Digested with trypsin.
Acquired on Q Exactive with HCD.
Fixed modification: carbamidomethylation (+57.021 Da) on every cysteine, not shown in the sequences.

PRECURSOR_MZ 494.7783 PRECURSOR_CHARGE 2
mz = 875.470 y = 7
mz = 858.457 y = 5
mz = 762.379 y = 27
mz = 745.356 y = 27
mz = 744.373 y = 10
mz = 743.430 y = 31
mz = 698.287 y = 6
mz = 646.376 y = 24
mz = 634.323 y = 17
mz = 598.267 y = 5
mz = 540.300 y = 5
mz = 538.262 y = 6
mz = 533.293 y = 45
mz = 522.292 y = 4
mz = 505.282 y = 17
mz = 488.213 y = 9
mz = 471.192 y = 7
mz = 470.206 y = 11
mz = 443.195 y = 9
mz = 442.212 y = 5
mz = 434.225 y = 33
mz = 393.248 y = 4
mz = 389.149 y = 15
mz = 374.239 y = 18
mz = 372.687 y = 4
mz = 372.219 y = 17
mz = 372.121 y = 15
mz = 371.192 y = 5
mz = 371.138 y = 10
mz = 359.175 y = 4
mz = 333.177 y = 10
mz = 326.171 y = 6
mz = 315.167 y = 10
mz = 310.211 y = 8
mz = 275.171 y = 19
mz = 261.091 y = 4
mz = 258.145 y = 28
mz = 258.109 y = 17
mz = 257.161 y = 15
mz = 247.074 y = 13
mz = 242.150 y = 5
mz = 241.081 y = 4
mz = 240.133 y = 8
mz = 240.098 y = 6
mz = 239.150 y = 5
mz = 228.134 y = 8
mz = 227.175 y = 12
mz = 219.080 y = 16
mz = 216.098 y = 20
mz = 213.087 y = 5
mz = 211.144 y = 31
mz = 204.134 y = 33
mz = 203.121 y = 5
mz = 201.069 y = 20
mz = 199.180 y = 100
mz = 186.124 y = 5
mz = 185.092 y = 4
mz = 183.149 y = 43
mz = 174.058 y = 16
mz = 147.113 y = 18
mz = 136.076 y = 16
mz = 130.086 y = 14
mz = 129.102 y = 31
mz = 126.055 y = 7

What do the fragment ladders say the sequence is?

The precursor's neutral mass is 987.542 Da, given m/z 494.7783 and charge 2+.

y series, C-terminal residue first, counted from water plus a proton (19.018):
y1 147.113: +128.095 = K
y2 275.171: +128.058 = Q
y3 374.239: +99.068 = V
y4 505.282: +131.043 = M
y5 634.323: +129.041 = E
y6 762.379: +128.056 = Q
y7 875.470: +113.091 = L/I
What is left from the last y ion to MH+: 113.08 = L/I

Peptide match LIQEMVQK; calc. mass 987.542 Da. The mass differences alone cannot distinguish L from I.

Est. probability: 0.99
What each peak is: 129.10 (y1-H2O+); 130.09 (y1-NH3+); 147.11 (y1+); 199.18 (a2+); 227.18 (b2+); 257.16 (y2-H2O+); 258.15 (y2-NH3+); 275.17 (y2+); 359.18 (MVQ internal); 371.14 (QEM-H2O internal); 371.19 (IQE internal); 372.69 (y6-H2O++); 374.24 (y3+); 389.15 (QEM internal); 505.28 (y4+); 634.32 (y5+); 744.37 (y6-H2O+); 745.36 (y6-NH3+); 762.38 (y6+); 875.47 (y7+)